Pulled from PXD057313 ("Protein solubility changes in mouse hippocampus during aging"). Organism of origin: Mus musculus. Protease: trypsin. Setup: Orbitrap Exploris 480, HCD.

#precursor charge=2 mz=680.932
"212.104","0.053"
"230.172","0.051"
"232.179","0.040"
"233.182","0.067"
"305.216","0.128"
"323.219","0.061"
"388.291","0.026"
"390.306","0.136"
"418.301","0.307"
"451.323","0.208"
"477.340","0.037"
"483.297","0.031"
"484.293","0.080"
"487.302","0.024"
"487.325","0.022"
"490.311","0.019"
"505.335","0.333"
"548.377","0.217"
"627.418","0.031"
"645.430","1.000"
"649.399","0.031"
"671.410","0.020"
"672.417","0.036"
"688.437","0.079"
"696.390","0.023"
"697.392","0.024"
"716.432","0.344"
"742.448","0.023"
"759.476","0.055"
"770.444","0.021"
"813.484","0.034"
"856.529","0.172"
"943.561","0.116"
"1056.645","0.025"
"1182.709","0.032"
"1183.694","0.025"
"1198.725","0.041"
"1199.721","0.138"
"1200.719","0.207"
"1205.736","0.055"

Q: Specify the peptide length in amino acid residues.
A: Its length is 7 residues.

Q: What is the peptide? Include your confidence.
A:
#1 [TMTpro]-LSPNPPK[TMTpro] (99%)

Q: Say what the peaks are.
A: 212.104 -> int(PN) | 305.216 -> whole tag | 390.306 -> a1 | 418.301 -> b1 | 451.323 -> y1 | 477.340 -> a2 | 487.325 -> b2-H2O | 505.335 -> b2 | 548.377 -> y2 | 627.418 -> y3-H2O | 645.430 -> y3 | 672.417 -> precursor-NH3^2 | 688.437 -> a4 | 716.432 -> b4 | 742.448 -> y4-NH3 | 759.476 -> y4 | 813.484 -> b5 | 856.529 -> y5 | 943.561 -> y6

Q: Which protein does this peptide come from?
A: SWI/SNF-related matrix-associated actin-dependent regulator of chromatin subfamily A member 2 (Smarca2, Q6DIC0), residues 1381 to 1387.

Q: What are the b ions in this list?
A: b1, b2, b4 and b5.

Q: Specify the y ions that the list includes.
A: y1, y2, y3, y4, y5 and y6.

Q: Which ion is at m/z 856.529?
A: m/z 856.529 is y5: the last 5 residues (PNPPK), charge 1+.